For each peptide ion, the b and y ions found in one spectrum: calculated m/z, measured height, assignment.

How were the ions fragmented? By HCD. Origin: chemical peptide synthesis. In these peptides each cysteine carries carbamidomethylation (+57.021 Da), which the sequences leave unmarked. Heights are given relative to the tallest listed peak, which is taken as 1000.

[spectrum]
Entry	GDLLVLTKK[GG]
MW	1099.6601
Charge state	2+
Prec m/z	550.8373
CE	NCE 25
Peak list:
ion 173.0557: 10 [b_2]
ion 261.1557: 90 [y_1]
ion 286.1397: 610 [b_3]
ion 351.7291: 10 [y_5²⁺]
ion 389.2507: 130 [y_2]
ion 399.2238: 420 [b_4]
ion 408.2711: 40 [y_6²⁺]
ion 464.8131: 40 [y_7²⁺]
ion 490.2984: 380 [y_3]
ion 498.2922: 290 [b_5]
ion 522.3266: 60 [y_8²⁺]
ion 603.3824: 970 [y_4]
ion 611.3763: 80 [b_6]
ion 702.4509: 1000 [y_5]
ion 712.4240: 30 [b_7]
ion 815.5349: 270 [y_6]
ion 928.6190: 10 [y_7]

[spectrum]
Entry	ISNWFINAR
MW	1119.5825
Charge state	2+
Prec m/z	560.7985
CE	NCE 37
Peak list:
ion 175.1190: 300 [y_1]
ion 201.1234: 210 [b_2]
ion 246.1561: 70 [y_2]
ion 315.1663: 50 [b_3]
ion 360.1990: 200 [y_3]
ion 473.2831: 550 [y_4]
ion 620.3515: 1000 [y_5]
ion 806.4308: 490 [y_6]
ion 920.4737: 370 [y_7]
ion 1007.5057: 530 [y_8]

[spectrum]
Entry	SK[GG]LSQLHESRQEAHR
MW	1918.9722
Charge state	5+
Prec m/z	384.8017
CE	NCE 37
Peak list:
ion 156.5926: 40 [y_2²⁺]
ion 165.5922: 20 [b_2²⁺]
ion 175.1190: 1000 [y_1]
ion 192.1111: 20 [y_3²⁺]
ion 312.1779: 160 [y_2]
ion 330.1772: 90 [b_2]
ion 383.2150: 320 [y_3]
ion 383.8551: 420 [y_9³⁺]
ion 398.7123: 40 [y_6²⁺]
ion 421.5498: 30 [y_10³⁺]
ion 442.2283: 630 [y_7²⁺]
ion 493.2467: 60 [y_12³⁺]
ion 506.7496: 760 [y_8²⁺]
ion 512.2576: 130 [y_4]
ion 513.2621: 40 [b_12³⁺]
ion 575.2791: 890 [y_9²⁺]
ion 631.8210: 530 [y_10²⁺]
ion 640.3162: 160 [y_5]
ion 695.8503: 90 [y_11²⁺]
ion 739.3664: 240 [y_12²⁺]
ion 795.9084: 20 [y_13²⁺]
ion 883.4493: 20 [y_7]

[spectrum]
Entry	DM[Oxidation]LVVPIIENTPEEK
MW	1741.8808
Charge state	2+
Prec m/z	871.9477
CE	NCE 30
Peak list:
ion 147.1128: 40 [y_1]
ion 263.0696: 560 [b_2]
ion 276.1554: 20 [y_2]
ion 376.1537: 800 [b_3]
ion 475.2221: 680 [b_4]
ion 502.2508: 180 [y_4]
ion 574.2905: 130 [b_5]
ion 585.3060: 50 [y_10²⁺]
ion 603.2985: 50 [y_5]
ion 634.8403: 30 [y_11²⁺]
ion 717.3414: 60 [y_6]
ion 846.3840: 80 [y_7]
ion 959.4680: 80 [y_8]
ion 1072.5521: 20 [y_9]
ion 1169.6049: 1000 [y_10]
ion 1268.6732: 270 [y_11]
ion 1367.7417: 50 [y_12]
ion 1480.8257: 10 [y_13]

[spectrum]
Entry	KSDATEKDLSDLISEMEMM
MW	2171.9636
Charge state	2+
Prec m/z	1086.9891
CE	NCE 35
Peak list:
ion 150.0583: 633 [y_1]
ion 216.1343: 92 [b_2]
ion 281.0988: 857 [y_2]
ion 331.1612: 224 [b_3]
ion 402.1983: 214 [b_4]
ion 410.1414: 133 [y_3]
ion 503.2460: 194 [b_5]
ion 595.7804: 602 [b_11²⁺]
ion 632.2886: 490 [b_6]
ion 652.3224: 1000 [b_12²⁺]
ion 708.8644: 418 [b_13²⁺]
ion 752.3805: 337 [b_14²⁺]
ion 760.3835: 592 [b_7]
ion 816.9018: 602 [b_15²⁺]
ion 875.4105: 357 [b_8]
ion 882.4220: 296 [b_16²⁺]
ion 946.9433: 265 [b_17²⁺]
ion 988.4946: 398 [b_9]
ion 1075.5266: 214 [b_10]
ion 1190.5536: 459 [b_11]
ion 1303.6376: 428 [b_12]
ion 1416.7217: 357 [b_13]